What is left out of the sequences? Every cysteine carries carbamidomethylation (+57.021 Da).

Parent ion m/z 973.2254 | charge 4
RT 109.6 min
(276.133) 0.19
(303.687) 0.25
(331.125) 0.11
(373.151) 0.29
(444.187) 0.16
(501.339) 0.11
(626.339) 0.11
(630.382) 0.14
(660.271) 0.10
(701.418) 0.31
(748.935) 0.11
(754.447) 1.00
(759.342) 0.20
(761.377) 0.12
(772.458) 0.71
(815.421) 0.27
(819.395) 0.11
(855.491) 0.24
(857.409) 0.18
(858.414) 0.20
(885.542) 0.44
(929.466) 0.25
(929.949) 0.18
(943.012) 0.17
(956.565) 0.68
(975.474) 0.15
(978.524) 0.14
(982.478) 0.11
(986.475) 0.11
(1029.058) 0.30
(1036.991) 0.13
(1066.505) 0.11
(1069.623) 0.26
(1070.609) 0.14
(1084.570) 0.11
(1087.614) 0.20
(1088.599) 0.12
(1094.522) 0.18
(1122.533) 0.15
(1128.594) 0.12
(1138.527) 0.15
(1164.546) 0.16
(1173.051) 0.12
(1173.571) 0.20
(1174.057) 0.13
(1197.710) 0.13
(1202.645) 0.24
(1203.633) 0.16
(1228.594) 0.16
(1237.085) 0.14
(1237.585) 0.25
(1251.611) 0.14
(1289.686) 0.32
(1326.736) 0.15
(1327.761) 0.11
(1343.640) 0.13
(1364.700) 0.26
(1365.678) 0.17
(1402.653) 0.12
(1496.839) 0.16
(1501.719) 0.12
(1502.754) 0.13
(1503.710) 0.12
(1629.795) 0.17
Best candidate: RFM(ox)LPNAEYLIHQPMGGTGGGTQQSDMAIAAEQLLK
Estimated confidence: 90%
Modified residues: oxidation on M3; Calculated mass: 3888.8961 Da; Cleavages seen: 20 of 35; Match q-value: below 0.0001; Protein: ATP-dependent Clp protease proteolytic subunit (clpP, Q8DST7); Organism: Streptococcus mutans; Observed mass: 3888.872 Da; Residues the ladder does not order: R1-E8, H12-Q13, P14-M15, Q33-K36
Fragment matches:
(276.133) 0.19 [n/a]
(303.687) 0.25 [n/a]
(331.125) 0.11 [int. QSD]
(373.151) 0.29 [n/a]
(444.187) 0.16 [int. PMGGT]
(501.339) 0.11 [y4]
(626.339) 0.11 [n/a]
(630.382) 0.14 [y5]
(660.271) 0.10 [n/a]
(701.418) 0.31 [y6]
(748.935) 0.11 [n/a]
(754.447) 1.00 [y7-H2O]
(759.342) 0.20 [n/a]
(761.377) 0.12 [n/a]
(772.458) 0.71 [y7]
(815.421) 0.27 [b13++]
(819.395) 0.11 [n/a]
(855.491) 0.24 [n/a]
(857.409) 0.18 [n/a]
(858.414) 0.20 [n/a]
(885.542) 0.44 [y8]
(929.466) 0.25 [b15++]
(929.949) 0.18 [n/a]
(943.012) 0.17 [n/a]
(956.565) 0.68 [y9]
(975.474) 0.15 [b8]
(978.524) 0.14 [n/a]
(982.478) 0.11 [n/a]
(986.475) 0.11 [b17++]
(1029.058) 0.30 [n/a]
(1036.991) 0.13 [b18++]
(1066.505) 0.11 [n/a]
(1069.623) 0.26 [y10-H2O]
(1070.609) 0.14 [y10-NH3]
(1084.570) 0.11 [n/a]
(1087.614) 0.20 [y10]
(1088.599) 0.12 [n/a]
(1094.522) 0.18 [n/a]
(1122.533) 0.15 [b21++]
(1128.594) 0.12 [n/a]
(1138.527) 0.15 [b9]
(1164.546) 0.16 [b22-NH3++]
(1173.051) 0.12 [b22++]
(1173.571) 0.20 [n/a]
(1174.057) 0.13 [n/a]
(1197.710) 0.13 [n/a]
(1202.645) 0.24 [y11]
(1203.633) 0.16 [n/a]
(1228.594) 0.16 [b23-NH3++]
(1237.085) 0.14 [b23++]
(1237.585) 0.25 [b23++ iso1]
(1251.611) 0.14 [b10]
(1289.686) 0.32 [y12]
(1326.736) 0.15 [n/a]
(1327.761) 0.11 [n/a]
(1343.640) 0.13 [n/a]
(1364.700) 0.26 [b11]
(1365.678) 0.17 [n/a]
(1402.653) 0.12 [n/a]
(1496.839) 0.16 [n/a]
(1501.719) 0.12 [n/a]
(1502.754) 0.13 [n/a]
(1503.710) 0.12 [n/a]
(1629.795) 0.17 [b13]

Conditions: The analysed material came from Streptococcus mutans serotype C. Sample details: material: cytoplasmic membrane; medium: Terleckyj defined medium; genotype: wild type. Digestion enzyme: trypsin. The mass spectrometer was Q Exactive HF.